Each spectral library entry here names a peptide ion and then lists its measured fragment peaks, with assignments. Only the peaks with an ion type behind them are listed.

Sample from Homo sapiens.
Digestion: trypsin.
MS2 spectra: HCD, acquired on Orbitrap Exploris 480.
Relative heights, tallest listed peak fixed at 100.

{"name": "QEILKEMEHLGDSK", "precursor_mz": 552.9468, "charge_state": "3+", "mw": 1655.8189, "msms": [[129.102, 100.00, "y1-H2O"], [130.086, 24.49, "y1-NH3"], [147.113, 31.79, "y1"], [216.135, 6.96, "y2-H2O"], [234.145, 19.26, "y2"], [240.098, 6.17, "b2-H2O"], [258.109, 4.31, "b2"], [406.193, 4.49, "y4"], [519.276, 5.72, "y5"], [547.276, 9.86, "parent-NH3 3+"], [561.270, 4.72, "b9-NH3 2+"], [587.279, 4.64, "y10 2+"], [643.825, 5.42, "y11 2+"], [703.838, 8.06, "b12-NH3 2+"], [1045.463, 3.82, "y9"]]}
How sure: 99%

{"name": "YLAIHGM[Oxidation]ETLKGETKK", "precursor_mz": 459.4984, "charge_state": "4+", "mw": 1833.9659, "msms": [[129.102, 44.60, "y1-H2O"], [130.086, 9.97, "y1-NH3"], [136.076, 100.00, "immonium Y"], [147.113, 12.35, "y1"], [157.134, 14.00, "int. LA-CO"], [185.128, 6.08, "int. LA"], [195.087, 2.59, "int. HG"], [212.140, 1.63, "int. TK-H2O"], [230.149, 5.18, "int. TK"], [249.160, 21.85, "a2"], [251.150, 4.56, "int. IH"], [275.207, 2.08, "y2"], [277.153, 5.12, "b2"], [322.187, 3.27, "int. AIH"], [376.255, 3.09, "y3"], [496.601, 4.04, "y13 3+"], [520.279, 4.80, "y14 3+"], [544.307, 3.68, "y5-H2O"], [562.319, 8.97, "y5"], [587.324, 5.90, "y11-CH4SO 2+"], [619.329, 6.97, "y11 2+"], [655.855, 6.25, "y12-CH4SO 2+"], [678.850, 2.38, "y12-H2O 2+"], [687.854, 12.62, "y12 2+"], [690.413, 4.71, "y6"], [744.400, 1.79, "y13 2+"]]}
How sure: 99%

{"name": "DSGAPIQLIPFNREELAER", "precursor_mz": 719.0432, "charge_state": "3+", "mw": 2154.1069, "msms": [[120.081, 9.68, "immonium F"], [157.133, 6.87, "int. LA-CO"], [169.097, 1.92, "int. AP"], [175.071, 6.21, "a2"], [175.119, 13.61, "y1"], [183.149, 27.18, "int. PI-CO"], [185.056, 11.91, "b2-H2O"], [185.128, 3.25, "int. LA"], [203.066, 5.34, "b2"], [211.144, 9.49, "int. PI"], [226.119, 2.83, "int. GAP"], [242.077, 43.29, "b3-H2O"], [242.148, 5.28, "int. IQ"], [260.087, 23.38, "b3"], [303.130, 5.13, "a4"], [331.124, 9.58, "b4"], [339.202, 14.88, "int. PIQ"], [355.235, 3.40, "int. IQL"], [428.175, 2.29, "b5"], [452.286, 11.24, "int. PIQL"], [488.283, 3.45, "y4"], [565.373, 2.84, "int. PIQLI"], [617.323, 2.01, "y5"], [622.306, 5.12, "y10-NH3 2+"], [630.819, 35.55, "y10 2+"], [687.362, 17.04, "y11 2+"], [743.903, 26.52, "y12 2+"], [798.928, 3.35, "y13-H2O 2+"], [799.421, 10.43, "y13-NH3 2+"], [807.932, 50.07, "y13 2+"], [864.476, 16.11, "y14 2+"], [904.489, 3.77, "y15-NH3 2+"], [913.002, 100.00, "y15 2+"], [948.520, 3.19, "y16 2+"], [977.030, 8.09, "y17 2+"], [977.526, 10.94, "y17 2+ isotope"], [1243.604, 12.48, "y10-NH3"], [1260.629, 3.09, "y10"]]}
How sure: 99%

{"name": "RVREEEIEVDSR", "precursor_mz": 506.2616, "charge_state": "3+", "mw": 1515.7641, "msms": [[158.092, 4.63, "y1-NH3"], [175.119, 14.51, "y1"], [245.125, 3.05, "y2-NH3"], [262.151, 100.00, "y2"], [271.167, 3.09, "b4 2+"], [335.686, 10.71, "b5 2+"], [377.176, 5.09, "y3"], [400.206, 11.46, "b6 2+"], [456.751, 2.82, "b7 2+"], [476.247, 3.61, "y4"], [500.589, 8.95, "parent-NH3 3+"], [521.271, 20.68, "b8 2+"], [524.297, 3.22, "b4-NH3"], [570.802, 6.19, "b9 2+"], [605.285, 10.60, "y5"], [619.804, 4.35, "b10-NH3 2+"], [620.304, 5.50, "b10-NH3 2+ isotope"], [628.318, 90.53, "b10 2+"], [653.333, 4.63, "b5-NH3"], [718.375, 8.01, "y6"], [782.381, 10.75, "b6-NH3"], [847.421, 3.87, "y7"], [1024.504, 3.76, "b8-NH3"]]}
How sure: 99%

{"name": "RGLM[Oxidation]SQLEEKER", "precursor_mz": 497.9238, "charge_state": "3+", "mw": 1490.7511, "msms": [[157.109, 10.40, "y1-H2O"], [175.119, 100.00, "y1"], [327.212, 15.11, "b3"], [432.257, 15.67, "y3"], [561.297, 20.21, "y4"], [672.323, 19.00, "b6-NH3"], [689.328, 12.43, "b6"], [690.339, 38.81, "y5"], [803.419, 23.69, "y6"]]}
How sure: 99%